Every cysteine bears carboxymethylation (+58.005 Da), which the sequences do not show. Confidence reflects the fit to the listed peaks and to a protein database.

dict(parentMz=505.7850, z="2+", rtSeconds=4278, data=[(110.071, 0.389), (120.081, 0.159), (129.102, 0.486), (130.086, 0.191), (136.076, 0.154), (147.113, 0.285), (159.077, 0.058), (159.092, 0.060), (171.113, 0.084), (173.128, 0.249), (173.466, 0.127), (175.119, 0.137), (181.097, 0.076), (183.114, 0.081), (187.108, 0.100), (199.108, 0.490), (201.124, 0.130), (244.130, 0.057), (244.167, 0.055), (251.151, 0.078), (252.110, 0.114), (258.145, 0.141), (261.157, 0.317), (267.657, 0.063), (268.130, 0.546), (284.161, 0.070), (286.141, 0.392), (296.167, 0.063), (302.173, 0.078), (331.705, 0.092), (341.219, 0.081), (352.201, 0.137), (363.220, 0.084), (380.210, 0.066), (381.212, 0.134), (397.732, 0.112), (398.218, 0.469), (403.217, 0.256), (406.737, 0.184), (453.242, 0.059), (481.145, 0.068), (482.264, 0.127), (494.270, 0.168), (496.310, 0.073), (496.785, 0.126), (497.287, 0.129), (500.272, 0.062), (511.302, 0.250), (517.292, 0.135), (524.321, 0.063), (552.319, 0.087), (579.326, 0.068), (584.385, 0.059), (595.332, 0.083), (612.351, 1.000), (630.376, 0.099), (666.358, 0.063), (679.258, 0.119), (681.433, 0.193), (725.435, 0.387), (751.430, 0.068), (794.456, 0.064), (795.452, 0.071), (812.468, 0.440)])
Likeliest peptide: (+27.99)-VASLTLHNK - highly likely
Mods: formylation on the N-terminus; Chemical formula: C44H75N13O14; Calculated monoisotopic mass: 1009.5556 Da; Mass error: -0.2 ppm; Share of listed intensity explained: 75%; Protein match: Ankycorbin (RAI14, Q9P0K7); Location: 356-364; Protein's organism: Homo sapiens; Measured neutral mass: 1009.555 Da
Interpreted peaks: 147.113 [y1] | 261.157 [y2] | 398.218 [y3] | 511.302 [y4] | 612.351 [y5] | 725.435 [y6] | 363.220 [y6^2] | 812.468 [y7] | 406.737 [y7^2] | 199.108 [b2] | 286.141 [b3] | 500.272 [b5] | 129.102 [y1-H2O] | 130.086 [y1-NH3] | 244.130 [y2-NH3] | 494.270 [y4-NH3] | 794.456 [y7-H2O] | 397.732 [y7-H2O^2] | 181.097 [b2-H2O] | 268.130 [b3-H2O] | 381.212 [b4-H2O] | 482.264 [b5-H2O] | 171.113 [a2] | 258.145 [a3] | 496.785 [p-H2O^2] | 159.077 [internal AS] | 173.128 [internal SL-CO] | 183.114 [internal SL-H2O] | 201.124 [internal SL] | 251.151 [internal LH] | 252.110 [internal HN] | 284.161 [internal SLT-H2O] | 302.173 [internal SLT] | 352.201 [internal TLH] | 110.071 [imm. H] | 497.287 [p-H2O^2 M+1]

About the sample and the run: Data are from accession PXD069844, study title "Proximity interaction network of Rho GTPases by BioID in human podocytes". In terms of species, the sample is from Homo sapiens. BioID proximity labelling in immortalized human podocytes with BirA-tagged RhoA, Rac1 and Cdc42 baits. Baits cover wild-type, nucleotide-free and constitutively active forms to map interactors of each nucleotide state. Experimental condition: material: immortalized podocytes, streptavidin pulldown; treatment: BioID bait Cdc42; genotype: wild type. The proteins were cleaved with trypsin. The spectra were recorded on Orbitrap Fusion.